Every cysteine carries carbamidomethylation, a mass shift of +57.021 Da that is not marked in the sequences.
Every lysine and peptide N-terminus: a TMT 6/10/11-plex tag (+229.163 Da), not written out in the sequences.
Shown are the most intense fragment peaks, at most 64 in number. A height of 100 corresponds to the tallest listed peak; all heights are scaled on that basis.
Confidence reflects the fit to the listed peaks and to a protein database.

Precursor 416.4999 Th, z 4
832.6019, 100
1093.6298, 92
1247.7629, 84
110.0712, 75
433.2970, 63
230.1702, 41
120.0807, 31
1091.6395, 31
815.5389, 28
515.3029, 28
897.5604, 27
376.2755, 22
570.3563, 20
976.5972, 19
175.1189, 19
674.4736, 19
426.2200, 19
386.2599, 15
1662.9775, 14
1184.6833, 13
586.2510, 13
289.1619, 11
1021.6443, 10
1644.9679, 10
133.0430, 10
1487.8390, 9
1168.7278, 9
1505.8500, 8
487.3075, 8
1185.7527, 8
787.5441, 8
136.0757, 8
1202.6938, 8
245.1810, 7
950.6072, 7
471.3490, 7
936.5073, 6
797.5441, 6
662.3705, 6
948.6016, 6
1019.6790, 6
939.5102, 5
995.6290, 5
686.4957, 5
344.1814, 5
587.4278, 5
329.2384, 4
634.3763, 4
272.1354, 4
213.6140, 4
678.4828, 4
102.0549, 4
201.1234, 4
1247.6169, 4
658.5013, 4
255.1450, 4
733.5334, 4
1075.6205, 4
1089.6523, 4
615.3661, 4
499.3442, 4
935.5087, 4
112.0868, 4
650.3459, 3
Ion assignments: b5+ 1093.6298, imm H 110.0712, y2+ 433.2970, tag ion 230.1702, b3+ 815.5389, y1+ 376.2755, y3+ 570.3563, prec+ 1662.9775, a3+ 787.5441, imm Y 136.0757, b2+ 686.4957, b1+ 587.4278, imm E 102.0549, a2+ 658.5013, b5-H2O+ 1075.6205
Match: KVEYDHGK
Estimated probability: 99%
Explained intensity: 38% | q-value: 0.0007 | Taxon: Homo sapiens

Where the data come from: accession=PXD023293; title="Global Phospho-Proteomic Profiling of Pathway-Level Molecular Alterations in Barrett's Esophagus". This one is from Homo sapiens. Recorded for this sample: material: esophageal biopsy; multiplexed: Barrett's esophagus, paired adjacent normal and non-Barrett's control biopsies. The protease used was trypsin. Spectrometer: Q Exactive HF-X. Fragments with a clear isotope pattern were recalculated as singly charged ions.